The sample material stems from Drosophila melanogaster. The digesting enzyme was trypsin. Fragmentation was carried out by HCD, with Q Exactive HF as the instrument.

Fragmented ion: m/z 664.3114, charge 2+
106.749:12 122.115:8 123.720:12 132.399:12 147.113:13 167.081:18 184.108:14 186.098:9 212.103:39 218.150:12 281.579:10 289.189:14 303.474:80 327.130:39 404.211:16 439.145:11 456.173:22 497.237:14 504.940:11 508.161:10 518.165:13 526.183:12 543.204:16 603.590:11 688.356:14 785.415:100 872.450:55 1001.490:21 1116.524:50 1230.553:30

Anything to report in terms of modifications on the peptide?
The answer is no.

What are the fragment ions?
785.415,y8+
872.450,y9+
1116.524,y11+
212.103,b2+
327.130,b3+
1230.553,y12+
456.173,b4+
1001.490,y10+
543.204,b5+
404.211,y4+
289.189,y3+
497.237,internal PANVD
184.108,a2+
688.356,y7+
147.113,y1+
218.150,y2+
526.183,b5-NH3+
439.145,b4-NH3+

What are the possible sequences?
PNDESPANVDAAK
Assignment confidence: very high, 99%

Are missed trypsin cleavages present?
Missed sites: 0.

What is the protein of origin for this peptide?
E2 ubiquitin-conjugating enzyme (BcDNA:RE63412, Q8SYG3), residues 131 to 143 (shared; other genes: 1).